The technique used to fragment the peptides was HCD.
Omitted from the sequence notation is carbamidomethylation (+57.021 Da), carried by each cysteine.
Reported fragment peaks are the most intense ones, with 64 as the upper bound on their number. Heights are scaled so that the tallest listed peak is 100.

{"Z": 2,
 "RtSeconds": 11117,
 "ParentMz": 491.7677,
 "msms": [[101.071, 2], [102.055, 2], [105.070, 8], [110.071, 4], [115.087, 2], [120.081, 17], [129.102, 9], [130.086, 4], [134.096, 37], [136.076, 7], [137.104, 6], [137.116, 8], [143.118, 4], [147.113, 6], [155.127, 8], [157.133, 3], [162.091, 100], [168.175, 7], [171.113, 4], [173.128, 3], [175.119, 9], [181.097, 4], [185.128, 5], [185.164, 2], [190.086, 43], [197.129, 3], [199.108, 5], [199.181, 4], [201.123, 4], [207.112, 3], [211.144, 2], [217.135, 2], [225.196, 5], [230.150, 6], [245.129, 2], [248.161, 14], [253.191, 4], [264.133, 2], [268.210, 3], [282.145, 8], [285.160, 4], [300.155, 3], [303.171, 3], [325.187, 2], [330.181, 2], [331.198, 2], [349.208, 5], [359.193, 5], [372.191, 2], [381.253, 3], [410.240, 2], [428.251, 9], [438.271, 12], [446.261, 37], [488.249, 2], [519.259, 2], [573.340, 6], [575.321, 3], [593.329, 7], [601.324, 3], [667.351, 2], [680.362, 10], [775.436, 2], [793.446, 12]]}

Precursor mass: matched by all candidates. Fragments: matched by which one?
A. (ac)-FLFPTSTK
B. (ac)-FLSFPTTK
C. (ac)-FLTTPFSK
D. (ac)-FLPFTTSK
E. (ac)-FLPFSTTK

B, (ac)-FLSFPTTK. How many b and y ions match? 6 for A, 9 for B, 5 for C, 5 for D and 7 for E.

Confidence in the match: 0.99
Fragment matches: 120.081 -> immonium F | 129.102 -> y1-H2O+ | 130.086 -> y1-NH3+ | 147.113 -> y1+ | 162.091 -> a1+ | 171.113 -> PT-CO internal | 173.128 -> LS-CO internal | 181.097 -> PT-H2O internal | 190.086 -> b1+ | 199.108 -> PT internal | 201.123 -> LS internal | 217.135 -> FP-CO internal | 230.150 -> y2-H2O+ | 245.129 -> FP internal | 248.161 -> y2+ | 282.145 -> PTT-H2O internal | 285.160 -> b2-H2O+ | 300.155 -> PTT internal | 303.171 -> b2+ | 331.198 -> y3-H2O+ | 349.208 -> y3+ | 372.191 -> b3-H2O+ | 428.251 -> y4-H2O+ | 446.261 -> y4+ | 519.259 -> b4-H2O+ | 575.321 -> y5-H2O+ | 593.329 -> y5+ | 680.362 -> y6+ | 775.436 -> y7-H2O+ | 793.446 -> y7+